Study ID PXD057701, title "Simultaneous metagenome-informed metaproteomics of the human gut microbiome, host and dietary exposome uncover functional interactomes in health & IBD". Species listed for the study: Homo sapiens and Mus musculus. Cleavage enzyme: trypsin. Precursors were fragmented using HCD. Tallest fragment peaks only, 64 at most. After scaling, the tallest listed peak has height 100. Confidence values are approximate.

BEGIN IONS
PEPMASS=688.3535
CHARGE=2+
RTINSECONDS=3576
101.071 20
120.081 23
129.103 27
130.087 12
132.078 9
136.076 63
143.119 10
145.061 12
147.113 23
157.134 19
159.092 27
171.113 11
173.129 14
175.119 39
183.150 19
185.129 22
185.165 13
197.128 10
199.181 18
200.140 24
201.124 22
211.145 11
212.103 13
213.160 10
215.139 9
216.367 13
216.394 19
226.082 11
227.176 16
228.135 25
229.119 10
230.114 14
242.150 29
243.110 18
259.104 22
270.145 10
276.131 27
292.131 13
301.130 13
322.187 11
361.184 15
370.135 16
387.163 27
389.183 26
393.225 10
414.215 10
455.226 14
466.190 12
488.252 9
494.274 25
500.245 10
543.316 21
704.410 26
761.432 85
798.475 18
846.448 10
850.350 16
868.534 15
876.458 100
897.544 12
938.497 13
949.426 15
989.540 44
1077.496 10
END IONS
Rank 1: SGNQLDGPITAFR, almost certain
Modifications: none | Formula: C59H94N18O20 | Calculated mass: 1374.6892 Da | Precursor mass error: +2.4 ppm | Share of listed intensity explained: 36% | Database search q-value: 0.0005 | Source protein: Zymogen granule membrane protein 16 (Zg16, Q8K0C5) | Location: 41-53 | Species: Mus musculus | Measured neutral mass: 1374.692 Da | Residues the ladder does not order: S1-G2, P8-I9
Ion assignments: 101.071 (imm Q); 120.081 (imm F); 145.061 (b2); 175.119 (y1); 259.104 (b3); 322.187 (y2); 370.135 (b4-NH3); 387.163 (b4); 393.225 (y3); 494.274 (y4); 500.245 (b5); 704.410 (y6); 761.432 (y7); 876.458 (y8); 989.540 (y9)